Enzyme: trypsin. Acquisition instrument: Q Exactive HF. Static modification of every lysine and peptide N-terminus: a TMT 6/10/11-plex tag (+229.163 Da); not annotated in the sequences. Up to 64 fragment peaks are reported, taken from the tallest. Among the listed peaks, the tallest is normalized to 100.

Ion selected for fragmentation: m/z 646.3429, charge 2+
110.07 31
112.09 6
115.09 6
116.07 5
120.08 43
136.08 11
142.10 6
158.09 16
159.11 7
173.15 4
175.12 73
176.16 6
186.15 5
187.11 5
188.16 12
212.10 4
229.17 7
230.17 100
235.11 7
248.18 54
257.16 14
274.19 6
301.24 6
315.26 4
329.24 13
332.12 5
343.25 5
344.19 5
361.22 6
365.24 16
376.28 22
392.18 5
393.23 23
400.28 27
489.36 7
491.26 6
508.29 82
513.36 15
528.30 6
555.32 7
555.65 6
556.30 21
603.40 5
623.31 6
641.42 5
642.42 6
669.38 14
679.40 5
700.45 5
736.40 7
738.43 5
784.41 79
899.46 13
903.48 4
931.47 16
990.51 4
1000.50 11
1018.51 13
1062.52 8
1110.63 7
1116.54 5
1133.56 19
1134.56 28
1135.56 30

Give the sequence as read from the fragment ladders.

At charge 2+, a precursor m/z of 646.3429 gives a neutral mass of 1290.671 Da.

From the C-terminus, the y series, with water plus one proton (19.018) as its origin:
y1 175.12: +156.10 = R
y2 274.19: +99.07 = V
y3 361.22: +87.03 = S
y4 508.29: +147.07 = F
y5 623.31: +115.02 = D
y6 736.40: +113.09 = L/I
y7 899.46: +163.06 = Y
Last y ion to whole peptide (MH+): 392.22 = Y with the terminal +229.16

b fragments, read from the N-terminus, starting with one proton (1.007):
b1 393.23: +392.22 = Y with the terminal +229.16
b2 556.30: +163.07 = Y
b3 669.38: +113.08 = L/I
b4 784.41: +115.03 = D
b5 931.47: +147.06 = F
b6 1018.51: +87.04 = S
The last b ion falls 255.16 short of MH+ minus water, which corresponds to maybe R + V; order not shown

The assignment is YYLDFSVR, and calculation gives its mass as 1290.681 Da. These steps cannot tell L from I.

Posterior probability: 99%
Peak identities:
| m/z | ion |
|---|---|
| 112.09 | Imm-R-NH3 |
| 120.08 | Imm-F |
| 136.08 | Imm-Y |
| 158.09 | y1-NH3 |
| 159.11 | internal SV-CO |
| 175.12 | y1 |
| 187.11 | internal SV |
| 230.17 | whole tag |
| 235.11 | internal FS |
| 257.16 | y2-NH3 |
| 274.19 | y2 |
| 344.19 | y3-NH3 |
| 361.22 | y3 |
| 365.24 | a1 |
| 392.18 | internal YLD |
| 393.23 | b1 |
| 491.26 | y4-NH3 |
| 508.29 | y4 |
| 528.30 | a2 |
| 556.30 | b2 |
| 623.31 | y5 |
| 669.38 | b3 |
| 736.40 | y6 |
| 784.41 | b4 |
| 899.46 | y7 |
| 903.48 | a5 |
| 931.47 | b5 |
| 990.51 | a6 |
| 1000.50 | b6-H2O |
| 1018.51 | b6 |